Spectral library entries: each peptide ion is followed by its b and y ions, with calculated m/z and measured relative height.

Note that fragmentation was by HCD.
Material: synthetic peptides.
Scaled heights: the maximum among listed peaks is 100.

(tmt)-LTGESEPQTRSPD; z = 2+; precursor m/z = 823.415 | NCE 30
231.098;28 "y2" | 318.130;14 "y3" | 343.254;49 "b1" | 444.302;13 "b2" | 501.323;10 "b3" | 575.278;10 "y5" | 630.366;28 "b4" | 664.854;82 "b10^2" |
708.370;56 "b11^2" | 717.398;19 "b5" | 756.896;24 "b12^2" | 800.390;91 "y7" | 846.441;100 "b6" | 1016.464;21 "y9" | 1071.552;12 "b8" | 1145.507;6 "y10" |
1202.528;17 "y11" | 1303.576;40 "y12"

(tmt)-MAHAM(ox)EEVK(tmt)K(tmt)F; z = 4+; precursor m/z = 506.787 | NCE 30
166.086;5 "y1" | 285.157;100 "b3^2" | 320.676;52 "b4^2" | 394.193;24 "b5^2" | 432.248;45 "b2" | 440.805;21 "y3^2" | 458.715;10 "b6^2" | 462.269;5 "y7^3" |
485.948;14 "y8^3" | 490.339;32 "y4^2" | 501.268;7 "b9^3" | 523.236;14 "b7^2" | 523.344;9 "y2" | 531.634;4 "y9^3" | 554.860;32 "y5^2" | 569.307;51 "b3" |
619.381;91 "y6^2" | 640.344;6 "b4" | 692.899;33 "y7^2" | 728.418;16 "y8^2"

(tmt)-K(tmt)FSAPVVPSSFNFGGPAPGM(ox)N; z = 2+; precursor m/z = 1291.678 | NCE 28
280.096;4 "y2" | 337.118;2 "y3" | 434.170;100 "y4" | 505.208;2 "y5" | 587.428;6 "b1" | 602.260;19 "y6" | 659.282;12 "y7" | 716.303;13 "y8" |
734.497;3 "b2" | 821.529;4 "b3" | 860.495;3 "b12^2" | 863.372;5 "y9" | 892.566;21 "b4" | 934.030;5 "b13^2" | 977.415;3 "y10" | 991.051;8 "b15^2" |
1039.577;2 "b16^2" | 1075.096;27 "b17^2" | 1088.687;12 "b6" | 1152.133;3 "b19^2" | 1187.755;53 "b7" | 1225.651;5 "b20^2" | 1371.840;2 "b9" | 1395.600;11 "y14" |
1458.872;1 "b10" | 1605.940;2 "b11" | 1690.789;1 "y17" | 1719.983;2 "b12" | 1867.052;2 "b13" | 1924.073;1 "b14" | 1981.095;1 "b15"

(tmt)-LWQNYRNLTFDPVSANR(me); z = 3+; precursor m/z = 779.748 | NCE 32
189.135;10 "y1" | 329.188;3 "y6^2" | 343.254;10 "b1" | 374.215;1 "y3" | 461.247;3 "y4" | 529.334;3 "b2" | 545.803;7 "b6^2" | 602.825;4 "b7^2" |
657.368;83 "y6" | 659.367;6 "b8^2" | 702.373;1 "y12^2" | 709.891;5 "b9^2" | 771.435;4 "b4" | 772.395;5 "y7" | 783.425;3 "b10^2" | 840.938;100 "b11^2" |
889.465;2 "b12^2" | 904.956;2 "y15^2" | 919.463;4 "y8" | 934.498;2 "b5" | 938.999;2 "b13^2" | 982.515;1 "b14^2" | 997.995;5 "y16^2" | 1018.034;1 "b15^2" |
1020.511;3 "y9" | 1075.055;3 "b16^2" | 1133.595;1 "y10" | 1247.638;2 "y11"

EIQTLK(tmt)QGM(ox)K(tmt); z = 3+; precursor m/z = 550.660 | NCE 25
243.134;10 "b2" | 290.670;6 "y3^2" | 354.699;3 "y4^2" | 371.193;10 "b3" | 376.276;26 "y1" | 471.795;10 "b6^2" | 472.240;6 "b4" | 523.311;19 "y2" |
533.328;100 "y5^2" | 535.824;3 "b7^2" | 564.335;3 "b8^2" | 580.333;58 "y3" | 585.324;6 "b5" | 589.870;35 "y6^2" | 640.394;74 "y7^2" | 704.423;52 "y8^2" |
708.391;45 "y4" | 942.582;3 "b6"

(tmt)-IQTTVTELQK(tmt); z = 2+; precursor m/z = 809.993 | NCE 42
343.254;100 "b1" | 376.276;74 "y1" | 471.313;64 "b2" | 504.334;44 "y2" | 572.361;37 "b3" | 617.418;31 "y3" | 673.408;59 "b4" | 746.461;17 "y4" |
772.477;37 "b5" | 847.509;25 "y5" | 873.524;23 "b6" | 946.577;12 "y6" | 1002.567;24 "b7" | 1047.625;6 "y7" | 1148.672;7 "y8"

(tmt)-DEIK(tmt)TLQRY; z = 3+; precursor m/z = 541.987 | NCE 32
182.081;24 "y1" | 338.182;12 "y2" | 345.197;59 "b1" | 472.794;100 "b4^2" | 474.240;76 "b2" | 519.319;12 "y6^2" | 523.318;94 "b5^2" | 575.861;41 "y7^2" |
579.325;12 "y4" | 579.860;94 "b6^2" | 587.324;18 "b3" | 640.382;65 "y8^2" | 643.890;94 "b7^2" | 680.373;24 "y5"

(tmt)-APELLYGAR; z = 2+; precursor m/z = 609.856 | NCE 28
175.119;32 "y1" | 246.156;2 "y2" | 301.207;100 "b1" | 303.178;4 "y3" | 459.756;3 "y8^2" | 466.241;6 "y4" | 527.303;21 "b3" | 640.387;18 "b4" |
692.409;17 "y6" | 753.471;30 "b5" | 821.452;3 "y7" | 916.534;11 "b6" | 918.504;80 "y8" | 973.556;10 "b7" | 1044.593;10 "b8"

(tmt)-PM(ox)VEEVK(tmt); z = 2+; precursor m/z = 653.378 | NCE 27
376.276;100 "y1" | 474.258;34 "b2" | 475.344;70 "y2" | 573.327;31 "b3" | 604.387;45 "y3" | 702.369;33 "b4" | 733.429;54 "y4" | 831.412;33 "b5" |
832.498;34 "y5" | 930.480;27 "b6"